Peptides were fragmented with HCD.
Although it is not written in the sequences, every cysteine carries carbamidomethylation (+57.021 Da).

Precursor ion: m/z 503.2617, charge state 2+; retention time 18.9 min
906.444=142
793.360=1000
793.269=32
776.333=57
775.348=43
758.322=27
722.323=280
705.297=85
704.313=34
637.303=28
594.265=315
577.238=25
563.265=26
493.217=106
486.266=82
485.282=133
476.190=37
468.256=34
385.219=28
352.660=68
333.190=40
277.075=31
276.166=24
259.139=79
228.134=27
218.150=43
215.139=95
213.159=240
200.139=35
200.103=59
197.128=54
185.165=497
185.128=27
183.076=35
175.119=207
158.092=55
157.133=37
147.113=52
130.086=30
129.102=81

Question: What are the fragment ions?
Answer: int LA-CO (157.133) | y1-NH3 (158.092) | y1 (175.119) | int LA (185.128) | a2 (185.165) | int AQ (200.103) | b2 (213.159) | y2-NH3 (259.139) | y2 (276.166) | y3 (333.190) | y6-H2O^2+ (352.660) | y4-NH3 (476.190) | y4 (493.217) | y5-NH3 (577.238) | y5 (594.265) | y6-H2O (704.313) | y6-NH3 (705.297) | y6 (722.323) | y7-H2O (775.348) | y7-NH3 (776.333) | y7 (793.360) | y8 (906.444)

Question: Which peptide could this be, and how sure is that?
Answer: VLAQTCGTR 0.99

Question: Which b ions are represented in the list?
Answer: b2.

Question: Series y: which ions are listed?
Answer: y1, y2, y3, y4, y5, y6, y7 and y8.

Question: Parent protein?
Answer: IgGFc-binding protein (FCGBP, Q9Y6R7), residues 1277 to 1285.